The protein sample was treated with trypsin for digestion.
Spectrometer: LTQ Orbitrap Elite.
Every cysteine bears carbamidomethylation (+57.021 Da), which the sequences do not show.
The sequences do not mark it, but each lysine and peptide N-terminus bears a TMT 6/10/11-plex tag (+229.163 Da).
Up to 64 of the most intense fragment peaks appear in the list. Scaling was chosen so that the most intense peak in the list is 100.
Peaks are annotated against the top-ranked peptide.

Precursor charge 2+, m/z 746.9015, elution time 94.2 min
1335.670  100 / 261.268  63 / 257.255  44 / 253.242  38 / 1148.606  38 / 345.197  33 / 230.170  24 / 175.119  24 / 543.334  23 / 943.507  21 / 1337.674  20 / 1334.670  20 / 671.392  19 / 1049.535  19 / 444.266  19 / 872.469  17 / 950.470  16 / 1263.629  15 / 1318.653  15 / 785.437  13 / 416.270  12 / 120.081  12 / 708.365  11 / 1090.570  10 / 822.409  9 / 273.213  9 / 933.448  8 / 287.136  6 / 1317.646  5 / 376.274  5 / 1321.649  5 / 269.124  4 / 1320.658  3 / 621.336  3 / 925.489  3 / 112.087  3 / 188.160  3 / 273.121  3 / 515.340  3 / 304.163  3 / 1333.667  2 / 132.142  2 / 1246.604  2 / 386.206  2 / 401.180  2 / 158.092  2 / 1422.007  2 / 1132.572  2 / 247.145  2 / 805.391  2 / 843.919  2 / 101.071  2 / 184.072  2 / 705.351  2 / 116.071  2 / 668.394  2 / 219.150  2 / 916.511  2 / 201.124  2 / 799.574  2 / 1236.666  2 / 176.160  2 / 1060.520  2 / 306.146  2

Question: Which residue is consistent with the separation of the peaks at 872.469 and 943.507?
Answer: It works out to 71.038, which fits alanine (A) (residue mass 71.037).

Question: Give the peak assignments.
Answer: 175.119: y1 +R, 304.163: y2 +E, 621.336: y5 +AFV, 708.365: y6 +S, 822.409: y7 +N, 950.470: y8 +Q, 1049.535: y9 +V, 1148.606: y10 +V, 345.197: b1 +D, 444.266: b2 +V, 543.334: b3 +V, 671.392: b4 +Q, 785.437: b5 +N, 872.469: b6 +S, 943.507: b7 +A, 1090.570: b8 +F, 158.092: y1-17, 287.136: y2-17, 386.206: y3-17, 805.391: y7-17, 933.448: y8-17, 925.489: b7-18, 416.270: a2, 515.340: a3, 219.150: int FV-28, 247.145: int FV, 273.121: int NSA, 306.146: int SAF, 401.180: int QNSA, 101.071: Imm-Q, 112.087: Imm-R-17, 120.081: Imm-F, 230.170: intact tag

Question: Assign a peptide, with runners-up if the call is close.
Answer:
#1 DVVQNSAFVER (confident)